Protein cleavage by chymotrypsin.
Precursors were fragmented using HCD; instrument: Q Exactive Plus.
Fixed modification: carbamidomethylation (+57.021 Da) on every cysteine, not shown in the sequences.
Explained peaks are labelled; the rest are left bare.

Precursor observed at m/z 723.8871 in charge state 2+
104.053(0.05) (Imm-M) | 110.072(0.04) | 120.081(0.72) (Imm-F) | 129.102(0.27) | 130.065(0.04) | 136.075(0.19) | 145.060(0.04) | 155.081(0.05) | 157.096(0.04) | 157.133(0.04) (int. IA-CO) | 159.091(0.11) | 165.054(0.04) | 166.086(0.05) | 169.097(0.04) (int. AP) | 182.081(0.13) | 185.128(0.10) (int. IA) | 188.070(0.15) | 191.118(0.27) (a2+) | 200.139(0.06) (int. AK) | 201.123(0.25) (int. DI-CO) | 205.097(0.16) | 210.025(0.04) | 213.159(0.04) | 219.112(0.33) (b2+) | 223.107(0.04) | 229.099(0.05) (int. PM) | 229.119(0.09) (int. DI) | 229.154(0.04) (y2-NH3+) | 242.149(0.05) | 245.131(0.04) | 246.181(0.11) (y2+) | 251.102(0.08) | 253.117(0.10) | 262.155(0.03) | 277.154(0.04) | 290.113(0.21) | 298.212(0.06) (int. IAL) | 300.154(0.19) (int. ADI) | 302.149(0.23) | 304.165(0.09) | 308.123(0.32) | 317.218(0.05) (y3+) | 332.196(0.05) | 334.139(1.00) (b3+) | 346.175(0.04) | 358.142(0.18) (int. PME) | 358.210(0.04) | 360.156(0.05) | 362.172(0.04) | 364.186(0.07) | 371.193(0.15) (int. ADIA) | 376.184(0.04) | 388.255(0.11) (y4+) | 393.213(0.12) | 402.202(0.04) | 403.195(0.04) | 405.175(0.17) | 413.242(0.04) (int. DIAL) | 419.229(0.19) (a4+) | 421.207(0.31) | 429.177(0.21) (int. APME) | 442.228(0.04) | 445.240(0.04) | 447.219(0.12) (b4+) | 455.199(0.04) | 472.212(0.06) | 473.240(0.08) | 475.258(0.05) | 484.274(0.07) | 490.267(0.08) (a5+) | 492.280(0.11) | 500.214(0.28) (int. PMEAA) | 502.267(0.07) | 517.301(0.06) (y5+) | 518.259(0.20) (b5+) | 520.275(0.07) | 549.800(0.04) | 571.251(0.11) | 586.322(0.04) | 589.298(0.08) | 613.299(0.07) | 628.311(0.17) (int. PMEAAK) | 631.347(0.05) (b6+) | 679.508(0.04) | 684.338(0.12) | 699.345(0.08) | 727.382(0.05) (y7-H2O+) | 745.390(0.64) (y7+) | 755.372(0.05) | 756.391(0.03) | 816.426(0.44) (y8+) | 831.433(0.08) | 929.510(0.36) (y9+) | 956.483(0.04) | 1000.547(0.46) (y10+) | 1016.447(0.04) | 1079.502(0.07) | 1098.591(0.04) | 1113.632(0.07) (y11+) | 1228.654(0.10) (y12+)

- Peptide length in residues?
  The peptide has 14 residues.

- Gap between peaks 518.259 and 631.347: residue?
  The two peaks differ by 113.088; this matches leucine or isoleucine (L/I), residue mass 113.084.

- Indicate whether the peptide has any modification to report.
  No modification to report.

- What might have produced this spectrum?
  FADIALAPMEAAKV (confidence 99%)